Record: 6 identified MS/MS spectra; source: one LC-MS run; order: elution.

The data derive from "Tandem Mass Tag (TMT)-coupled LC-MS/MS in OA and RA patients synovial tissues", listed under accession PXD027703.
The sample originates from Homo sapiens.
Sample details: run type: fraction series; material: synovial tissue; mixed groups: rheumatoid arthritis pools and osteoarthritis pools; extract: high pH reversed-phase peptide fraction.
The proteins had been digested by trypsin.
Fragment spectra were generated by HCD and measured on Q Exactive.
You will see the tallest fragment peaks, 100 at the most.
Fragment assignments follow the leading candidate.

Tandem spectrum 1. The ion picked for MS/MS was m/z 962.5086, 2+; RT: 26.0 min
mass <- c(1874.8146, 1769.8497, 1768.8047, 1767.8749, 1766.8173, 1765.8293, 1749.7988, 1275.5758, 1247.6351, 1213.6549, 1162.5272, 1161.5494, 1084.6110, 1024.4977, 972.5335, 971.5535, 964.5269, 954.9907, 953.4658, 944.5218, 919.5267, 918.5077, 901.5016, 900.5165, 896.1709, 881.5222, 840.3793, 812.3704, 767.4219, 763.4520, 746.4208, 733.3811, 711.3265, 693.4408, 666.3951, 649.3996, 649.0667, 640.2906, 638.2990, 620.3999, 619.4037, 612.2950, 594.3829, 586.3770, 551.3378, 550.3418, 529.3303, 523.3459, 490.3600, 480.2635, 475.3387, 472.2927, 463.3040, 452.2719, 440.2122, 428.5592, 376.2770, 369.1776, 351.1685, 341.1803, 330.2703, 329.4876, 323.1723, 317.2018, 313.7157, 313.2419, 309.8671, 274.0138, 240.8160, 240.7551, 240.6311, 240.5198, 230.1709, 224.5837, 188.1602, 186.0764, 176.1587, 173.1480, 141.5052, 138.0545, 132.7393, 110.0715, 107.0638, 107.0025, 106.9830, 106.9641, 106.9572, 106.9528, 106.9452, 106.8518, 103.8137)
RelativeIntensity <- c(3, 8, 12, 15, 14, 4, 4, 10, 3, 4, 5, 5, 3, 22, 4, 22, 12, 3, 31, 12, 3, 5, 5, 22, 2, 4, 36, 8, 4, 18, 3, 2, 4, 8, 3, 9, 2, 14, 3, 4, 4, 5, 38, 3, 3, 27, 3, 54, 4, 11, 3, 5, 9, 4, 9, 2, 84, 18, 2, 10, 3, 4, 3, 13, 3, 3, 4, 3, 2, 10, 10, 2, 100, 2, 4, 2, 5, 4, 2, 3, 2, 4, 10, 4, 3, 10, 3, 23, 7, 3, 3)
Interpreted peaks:
110.0715 → imm H
230.1709 → cleaved tag
317.2018 → b1
376.2770 → y1
452.2719 → a2
463.3040 → y2
480.2635 → b2
550.3418 → y3
612.2950 → a3
638.2990 → b9++
640.2906 → b3
649.3996 → y4
711.3265 → b4
746.4208 → y5-NH3
763.4520 → y5
840.3793 → b5
900.5165 → y6
953.4658 → b6
971.5535 → y7
1024.4977 → b7
1084.6110 → y8
1161.5494 → b8
1213.6549 → y9
1275.5758 → b9
Best candidate: [TMT6plex]-SYC[Carbamidomethyl]AEIAHNVSSK[TMT6plex] (almost certain)
Mass error: +5.2 ppm; Matched intensity: 51%; Bonds covered: 12 of 12; Residues whose order the peaks leave open: none

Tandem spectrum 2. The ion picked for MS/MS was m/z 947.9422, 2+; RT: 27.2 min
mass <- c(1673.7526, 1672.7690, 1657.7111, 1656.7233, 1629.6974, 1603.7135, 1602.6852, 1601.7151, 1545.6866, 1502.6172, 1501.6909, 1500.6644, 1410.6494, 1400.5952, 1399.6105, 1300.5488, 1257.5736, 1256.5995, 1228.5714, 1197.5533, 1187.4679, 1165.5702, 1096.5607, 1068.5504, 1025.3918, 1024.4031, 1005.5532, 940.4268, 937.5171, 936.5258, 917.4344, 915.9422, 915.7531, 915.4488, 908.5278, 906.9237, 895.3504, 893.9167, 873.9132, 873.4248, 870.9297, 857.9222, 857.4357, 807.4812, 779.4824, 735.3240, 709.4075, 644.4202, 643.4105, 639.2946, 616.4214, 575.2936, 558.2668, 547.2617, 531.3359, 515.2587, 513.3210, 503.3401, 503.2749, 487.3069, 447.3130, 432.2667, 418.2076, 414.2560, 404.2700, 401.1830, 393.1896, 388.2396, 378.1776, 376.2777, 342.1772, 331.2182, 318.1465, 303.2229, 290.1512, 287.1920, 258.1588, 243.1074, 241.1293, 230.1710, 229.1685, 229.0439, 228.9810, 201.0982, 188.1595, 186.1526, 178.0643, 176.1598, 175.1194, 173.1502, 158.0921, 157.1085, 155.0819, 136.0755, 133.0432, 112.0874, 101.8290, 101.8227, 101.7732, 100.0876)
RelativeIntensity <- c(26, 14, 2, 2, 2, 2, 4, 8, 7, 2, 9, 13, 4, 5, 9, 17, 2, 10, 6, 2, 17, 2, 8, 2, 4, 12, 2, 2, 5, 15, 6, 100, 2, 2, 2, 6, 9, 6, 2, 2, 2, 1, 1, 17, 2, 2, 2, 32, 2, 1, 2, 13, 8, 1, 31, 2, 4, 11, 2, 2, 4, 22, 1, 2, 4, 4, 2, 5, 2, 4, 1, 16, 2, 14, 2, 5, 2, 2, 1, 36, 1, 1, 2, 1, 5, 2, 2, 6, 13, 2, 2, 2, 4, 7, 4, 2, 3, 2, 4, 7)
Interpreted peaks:
112.0874 → imm R-NH3
133.0432 → imm C(cam)
136.0755 → imm Y
157.1085 → y1-H2O
158.0921 → y1-NH3
175.1194 → y1
230.1710 → cleaved tag
258.1588 → y2-CH4SO
303.2229 → a1
318.1465 → int PGY
331.2182 → b1
404.2700 → a2
414.2560 → b2-H2O
432.2667 → b2
503.3401 → a3
513.3210 → b3-H2O
531.3359 → b3
575.2936 → y5-CH4SO
616.4214 → a4
639.2946 → y5
644.4202 → b4
735.3240 → y6-CH4SO
807.4812 → b5
908.5278 → a6
915.9422 → prec-CH4SO++
936.5258 → b6
1024.4031 → y8-CH4SO
1096.5607 → b7
1187.4679 → y9-CH4SO
1256.5995 → b8
1300.5488 → y10-CH4SO
1399.6105 → y11-CH4SO
1410.6494 → b10
1500.6644 → y12-CH4SO
Best candidate: [TMT6plex]-TTVLYEC[Carbamidomethyl]C[Carbamidomethyl]PGYM[Oxidation]R (almost certain)
Mass error: +3.8 ppm; Matched intensity: 64%; Bonds covered: 10 of 12; Residues whose order the peaks leave open: P9-G10, Y11-M12

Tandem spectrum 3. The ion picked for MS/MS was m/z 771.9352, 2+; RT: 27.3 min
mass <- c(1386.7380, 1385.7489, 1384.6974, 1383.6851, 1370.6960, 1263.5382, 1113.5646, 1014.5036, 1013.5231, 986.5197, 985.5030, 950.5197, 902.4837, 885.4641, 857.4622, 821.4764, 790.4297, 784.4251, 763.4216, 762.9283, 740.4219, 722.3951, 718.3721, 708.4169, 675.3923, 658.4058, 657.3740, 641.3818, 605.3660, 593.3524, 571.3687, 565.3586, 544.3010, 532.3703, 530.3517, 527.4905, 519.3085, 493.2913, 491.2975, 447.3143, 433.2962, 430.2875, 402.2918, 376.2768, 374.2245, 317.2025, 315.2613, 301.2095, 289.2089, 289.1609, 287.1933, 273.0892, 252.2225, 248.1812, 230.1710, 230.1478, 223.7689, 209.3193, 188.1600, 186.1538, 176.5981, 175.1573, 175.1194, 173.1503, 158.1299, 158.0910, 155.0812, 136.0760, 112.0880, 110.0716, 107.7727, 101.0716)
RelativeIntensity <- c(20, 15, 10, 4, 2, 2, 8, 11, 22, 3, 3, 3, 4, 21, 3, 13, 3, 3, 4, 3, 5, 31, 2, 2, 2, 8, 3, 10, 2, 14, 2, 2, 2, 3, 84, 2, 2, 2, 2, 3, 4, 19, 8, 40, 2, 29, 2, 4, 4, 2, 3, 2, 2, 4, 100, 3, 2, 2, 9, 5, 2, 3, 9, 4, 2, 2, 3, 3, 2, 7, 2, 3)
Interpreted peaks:
101.0716 → imm Q
136.0760 → imm Y
155.0812 → int PG
230.1710 → cleaved tag
289.2089 → a1
317.2025 → b1
376.2768 → y1
402.2918 → a2
430.2875 → b2
433.2962 → y2
530.3517 → y3
565.3586 → a3
593.3524 → b3
641.3818 → y4-NH3
658.4058 → y4
722.3951 → b4
762.9283 → prec-H2O++
763.4216 → prec-NH3++
821.4764 → y5
857.4622 → a5
885.4641 → b5
950.5197 → y6
1013.5231 → b6
Best candidate: [TMT6plex]-SIYEYQPGK[TMT6plex] (almost certain)
Mass error: +4.1 ppm; Matched intensity: 68%; Bonds covered: 8 of 8; Residues whose order the peaks leave open: none

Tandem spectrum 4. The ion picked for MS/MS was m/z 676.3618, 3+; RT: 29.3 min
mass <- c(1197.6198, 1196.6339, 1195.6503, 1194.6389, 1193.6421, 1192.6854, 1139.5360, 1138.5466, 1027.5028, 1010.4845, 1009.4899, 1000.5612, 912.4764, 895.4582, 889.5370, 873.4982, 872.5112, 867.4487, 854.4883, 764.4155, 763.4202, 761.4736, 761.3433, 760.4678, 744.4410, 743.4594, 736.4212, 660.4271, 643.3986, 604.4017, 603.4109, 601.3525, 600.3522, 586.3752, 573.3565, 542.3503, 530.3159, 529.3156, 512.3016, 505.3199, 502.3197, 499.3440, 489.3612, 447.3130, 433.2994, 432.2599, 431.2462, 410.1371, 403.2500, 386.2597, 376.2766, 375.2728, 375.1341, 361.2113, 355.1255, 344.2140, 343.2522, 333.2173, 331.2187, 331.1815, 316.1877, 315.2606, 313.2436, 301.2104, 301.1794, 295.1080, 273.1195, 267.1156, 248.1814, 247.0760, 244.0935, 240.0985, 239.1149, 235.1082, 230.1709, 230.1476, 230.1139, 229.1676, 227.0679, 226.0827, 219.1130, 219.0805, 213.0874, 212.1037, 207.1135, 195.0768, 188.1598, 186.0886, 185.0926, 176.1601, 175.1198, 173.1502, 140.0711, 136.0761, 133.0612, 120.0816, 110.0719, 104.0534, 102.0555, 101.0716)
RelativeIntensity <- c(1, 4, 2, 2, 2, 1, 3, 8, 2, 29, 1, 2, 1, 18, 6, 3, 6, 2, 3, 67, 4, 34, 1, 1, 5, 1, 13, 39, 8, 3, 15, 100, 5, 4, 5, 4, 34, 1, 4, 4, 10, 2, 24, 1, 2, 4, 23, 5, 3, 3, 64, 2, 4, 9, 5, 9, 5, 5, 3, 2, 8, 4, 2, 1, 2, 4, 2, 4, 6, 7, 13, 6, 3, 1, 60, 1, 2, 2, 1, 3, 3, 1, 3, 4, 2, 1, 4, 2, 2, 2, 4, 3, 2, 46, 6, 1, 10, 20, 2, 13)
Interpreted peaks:
101.0716 → imm Q
104.0534 → imm M
136.0761 → imm Y
207.1135 → int AY-CO
212.1037 → int QT-H2O
219.0805 → int MD-CO
230.1139 → int QT
230.1709 → cleaved tag
235.1082 → int AY
244.0935 → int DQ
247.0760 → int MD
273.1195 → int TGN
344.2140 → b1
375.1341 → int MDQ
376.2766 → y1
403.2500 → a2
410.1371 → int YMD
431.2462 → b2
489.3612 → y2
502.3197 → a3
512.3016 → b3-H2O
530.3159 → b3
573.3565 → a4
586.3752 → y3-NH3
601.3525 → b4
643.3986 → y4-NH3
660.4271 → y4
736.4212 → a5
743.4594 → y5-H2O
744.4410 → y5-NH3
761.4736 → y5
764.4155 → b5
872.5112 → y6-NH3
889.5370 → y6
895.4582 → b6
1000.5612 → y7-NH3
1010.4845 → b7
1138.5466 → b8
Best candidate: [TMT6plex]-NSVAYMDQQTGNLK[TMT6plex] (almost certain)
Mass error: +3.8 ppm; Matched intensity: 77%; Bonds covered: 12 of 13; Residues whose order the peaks leave open: G11-N12

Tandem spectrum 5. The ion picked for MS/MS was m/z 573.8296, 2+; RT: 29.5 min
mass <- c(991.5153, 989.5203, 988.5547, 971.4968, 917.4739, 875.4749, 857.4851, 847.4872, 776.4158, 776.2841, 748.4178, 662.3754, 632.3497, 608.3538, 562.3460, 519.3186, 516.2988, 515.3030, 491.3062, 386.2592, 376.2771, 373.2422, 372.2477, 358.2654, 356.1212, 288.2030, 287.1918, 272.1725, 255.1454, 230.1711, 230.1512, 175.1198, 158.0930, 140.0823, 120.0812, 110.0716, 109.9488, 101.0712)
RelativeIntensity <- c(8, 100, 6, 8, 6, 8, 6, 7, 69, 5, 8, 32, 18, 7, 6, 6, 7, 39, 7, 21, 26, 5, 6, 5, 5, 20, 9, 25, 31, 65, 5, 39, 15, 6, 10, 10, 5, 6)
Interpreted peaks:
120.0812 → imm F
158.0930 → y1-NH3
175.1198 → y1
230.1711 → cleaved tag
255.1454 → y2-NH3
272.1725 → y2
287.1918 → b1
358.2654 → a2
386.2592 → b2
515.3030 → b3
632.3497 → y5
662.3754 → b4
748.4178 → a5
776.4158 → b5
847.4872 → a6
857.4851 → b6-H2O
875.4749 → b6
Best candidate: [TMT6plex]-GVEFNVPR (almost certain)
Mass error: +4.4 ppm; Matched intensity: 61%; Bonds covered: 7 of 7; Residues whose order the peaks leave open: none

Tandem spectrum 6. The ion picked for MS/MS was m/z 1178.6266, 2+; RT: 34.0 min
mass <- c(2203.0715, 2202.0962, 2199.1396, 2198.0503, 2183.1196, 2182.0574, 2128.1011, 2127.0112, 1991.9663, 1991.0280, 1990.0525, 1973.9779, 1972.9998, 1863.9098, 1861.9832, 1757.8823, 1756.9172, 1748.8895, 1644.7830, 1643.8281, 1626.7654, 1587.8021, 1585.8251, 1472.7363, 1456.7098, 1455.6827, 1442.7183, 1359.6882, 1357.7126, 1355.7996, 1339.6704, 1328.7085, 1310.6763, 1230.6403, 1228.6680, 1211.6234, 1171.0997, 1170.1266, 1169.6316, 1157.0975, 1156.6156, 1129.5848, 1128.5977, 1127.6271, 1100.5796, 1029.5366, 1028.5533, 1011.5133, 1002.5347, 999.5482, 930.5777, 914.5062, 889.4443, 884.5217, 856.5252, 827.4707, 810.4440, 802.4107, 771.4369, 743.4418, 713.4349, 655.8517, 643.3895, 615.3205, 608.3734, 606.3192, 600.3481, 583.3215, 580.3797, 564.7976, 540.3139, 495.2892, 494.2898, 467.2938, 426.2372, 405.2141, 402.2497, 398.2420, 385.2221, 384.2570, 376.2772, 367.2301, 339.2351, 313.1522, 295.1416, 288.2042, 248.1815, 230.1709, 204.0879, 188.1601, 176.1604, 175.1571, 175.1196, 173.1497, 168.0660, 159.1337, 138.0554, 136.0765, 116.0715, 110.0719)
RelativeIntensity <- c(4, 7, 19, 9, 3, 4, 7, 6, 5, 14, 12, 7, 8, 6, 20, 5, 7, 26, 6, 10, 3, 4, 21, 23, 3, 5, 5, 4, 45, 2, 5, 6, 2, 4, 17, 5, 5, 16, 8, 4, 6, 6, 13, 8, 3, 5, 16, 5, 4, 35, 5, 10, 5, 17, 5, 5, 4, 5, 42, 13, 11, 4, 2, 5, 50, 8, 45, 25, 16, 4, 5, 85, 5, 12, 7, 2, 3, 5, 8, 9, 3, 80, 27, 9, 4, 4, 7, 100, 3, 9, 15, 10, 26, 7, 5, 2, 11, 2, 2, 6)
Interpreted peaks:
110.0719 → imm H
136.0765 → imm Y
175.1196 → y1
230.1709 → cleaved tag
288.2042 → y2
295.1416 → int PTN-H2O
313.1522 → int PTN
339.2351 → a1
367.2301 → b1
385.2221 → y3-NH3
402.2497 → y3
405.2141 → int QLY
426.2372 → int NIPT
467.2938 → a2
495.2892 → b2
580.3797 → a3
583.3215 → y5-NH3
600.3481 → y5
606.3192 → y11-NH3++
608.3734 → b3
655.8517 → b9-H2O++
713.4349 → y6
743.4418 → a4
771.4369 → b4
810.4440 → y7-NH3
827.4707 → y7
856.5252 → a5
884.5217 → b5
914.5062 → y8
999.5482 → b6
1028.5533 → y9
1127.6271 → y10
1128.5977 → b7
1169.6316 → prec-H2O++
1170.1266 → prec-NH3++
1211.6234 → b8-H2O
1228.6680 → y11
1328.7085 → b9
1357.7126 → y12
1472.7363 → y13
1585.8251 → y14
1643.8281 → b12
1748.8895 → y15
1756.9172 → b13
1861.9832 → y16
1972.9998 → y17-NH3
Best candidate: [TMT6plex]-HQLYIDETVNSNIPTNLR (almost certain)
Mass error: +0.0 ppm; Matched intensity: 74%; Bonds covered: 16 of 17; Residues whose order the peaks leave open: P14-T15